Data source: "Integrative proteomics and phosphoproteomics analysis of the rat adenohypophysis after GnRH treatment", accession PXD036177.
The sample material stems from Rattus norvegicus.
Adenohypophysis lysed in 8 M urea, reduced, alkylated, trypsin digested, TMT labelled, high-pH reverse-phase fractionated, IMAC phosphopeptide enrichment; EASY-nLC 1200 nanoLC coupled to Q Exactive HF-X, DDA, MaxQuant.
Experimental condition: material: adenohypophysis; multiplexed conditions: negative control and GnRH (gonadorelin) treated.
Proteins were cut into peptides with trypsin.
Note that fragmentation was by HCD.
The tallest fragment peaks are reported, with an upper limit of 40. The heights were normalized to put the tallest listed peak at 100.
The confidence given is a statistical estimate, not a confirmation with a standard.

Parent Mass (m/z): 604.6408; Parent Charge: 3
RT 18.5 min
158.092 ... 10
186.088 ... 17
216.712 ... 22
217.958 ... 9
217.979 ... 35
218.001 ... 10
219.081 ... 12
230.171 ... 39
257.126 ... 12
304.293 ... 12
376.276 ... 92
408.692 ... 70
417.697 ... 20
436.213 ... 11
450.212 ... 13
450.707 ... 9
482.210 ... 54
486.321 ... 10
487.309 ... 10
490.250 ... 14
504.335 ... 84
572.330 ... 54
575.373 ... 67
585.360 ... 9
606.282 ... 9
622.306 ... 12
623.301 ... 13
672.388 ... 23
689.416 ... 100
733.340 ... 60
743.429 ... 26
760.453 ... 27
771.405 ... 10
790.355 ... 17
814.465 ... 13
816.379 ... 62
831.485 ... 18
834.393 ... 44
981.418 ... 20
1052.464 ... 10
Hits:
1. [TMT6plex]-EMDQTM[Oxidation]AANAQK[TMT6plex] | very high, 99%
Chemical formula: C68[13C]8H128N18[15N]2O26S2
Error: +2.6 ppm
Explained intensity: 67%
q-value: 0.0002
Order taken from the database: E1-M2, D3-Q4
Fragment assignments: 376.276 = y1 +K[TMT6plex]; 504.335 = y2 +Q; 575.373 = y3 +A; 689.416 = y4 +N; 760.453 = y5 +A; 831.485 = y6 +A; 490.250 = b2 +[TMT6plex]-EM; 733.340 = b4 +DQ; 834.393 = b5 +T; 981.418 = b6 +M[Oxidation]; 1052.464 = b7 +A; 486.321 = y2-H2O; 487.309 = y2-NH3; 672.388 = y4-NH3; 743.429 = y5-NH3; 814.465 = y6-NH3; 816.379 = b5-H2O; 158.092 = AN-CO internal; 186.088 = AN internal; 219.081 = M[Oxidation]A internal; 257.126 = AAN internal; 230.171 = intact tag